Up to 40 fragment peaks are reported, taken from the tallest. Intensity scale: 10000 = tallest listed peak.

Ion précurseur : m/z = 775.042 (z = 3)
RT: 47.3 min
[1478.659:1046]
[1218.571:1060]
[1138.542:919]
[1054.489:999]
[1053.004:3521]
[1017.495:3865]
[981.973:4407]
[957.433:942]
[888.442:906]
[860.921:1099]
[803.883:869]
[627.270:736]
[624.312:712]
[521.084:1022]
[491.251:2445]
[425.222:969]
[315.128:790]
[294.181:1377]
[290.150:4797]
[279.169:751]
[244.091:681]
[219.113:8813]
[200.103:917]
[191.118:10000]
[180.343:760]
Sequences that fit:
1) AFAAGADIKEMSDKTYAQMFK (99%)
Modifications: none | Elemental formula: C103H159N25O32S2 | Calculated monoisotopic mass: 2322.1024 Da | Matched intensity: 82% | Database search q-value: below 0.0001 | Source protein: enoyl-CoA hydratase (CCNA_00006, A0A0H3C490) | Position in protein: 64-84 | Order taken from the database: A1-F2, G5-I8, E10-M11, S12-K14, T15-Y16, A17-Q18, F20-K21
Annotated peaks: y2 at 294.18 | y3 at 425.22 | y5 at 624.31 | y7 at 888.44 | y10 at 1218.57 | y12 at 1478.66 | y13 2+ at 803.88 | y17 2+ at 981.97 | y18 2+ at 1017.50 | y19 2+ at 1053.00 | b2 at 219.11 | b3 at 290.15 | a2 at 191.12 | AQ internal at 200.10 | GAD internal at 244.09 | AGAD internal at 315.13

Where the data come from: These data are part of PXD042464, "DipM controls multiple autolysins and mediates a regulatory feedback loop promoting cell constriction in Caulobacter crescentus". Sample species: Caulobacter vibrioides. The sample: strain: NA1000 derivative; material: cells; extract: anti-FLAG co-immunoprecipitation after formaldehyde crosslinking. Enzymatic digestion was performed using trypsin. Run on Q Exactive Plus, fragmented with HCD.